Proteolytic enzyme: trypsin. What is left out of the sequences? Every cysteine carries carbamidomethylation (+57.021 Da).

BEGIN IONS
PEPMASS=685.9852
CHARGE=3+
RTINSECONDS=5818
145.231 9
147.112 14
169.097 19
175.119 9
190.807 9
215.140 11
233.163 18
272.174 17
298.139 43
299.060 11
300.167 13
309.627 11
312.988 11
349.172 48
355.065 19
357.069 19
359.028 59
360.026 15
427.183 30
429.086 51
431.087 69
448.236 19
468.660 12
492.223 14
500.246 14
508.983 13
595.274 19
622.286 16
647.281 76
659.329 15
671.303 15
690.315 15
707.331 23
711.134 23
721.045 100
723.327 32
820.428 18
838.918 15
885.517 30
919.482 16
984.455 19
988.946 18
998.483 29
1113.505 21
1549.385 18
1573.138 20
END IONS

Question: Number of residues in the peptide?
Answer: The peptide has 17 residues.

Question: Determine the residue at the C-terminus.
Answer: K = lysine.

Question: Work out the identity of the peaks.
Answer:
147.11 → y1 +K
349.17 → y3 +SD
448.24 → y4 +V
595.27 → y5 +M[Oxidation]
298.14 → y5++
723.33 → y6 +Q
300.17 → b2 +LW
500.25 → b4 +EA
647.28 → b5 +M[Oxidation]
659.33 → y6-CH4SO
919.48 → y8-CH4SO
272.17 → a2

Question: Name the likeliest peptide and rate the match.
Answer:
#1 LWEAM[Oxidation]PAEEFIQM[Oxidation]VSDK, 99%

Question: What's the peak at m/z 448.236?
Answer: That's y4 at m/z 448.236, in other words the last 4 residues (VSDK), charge 1+.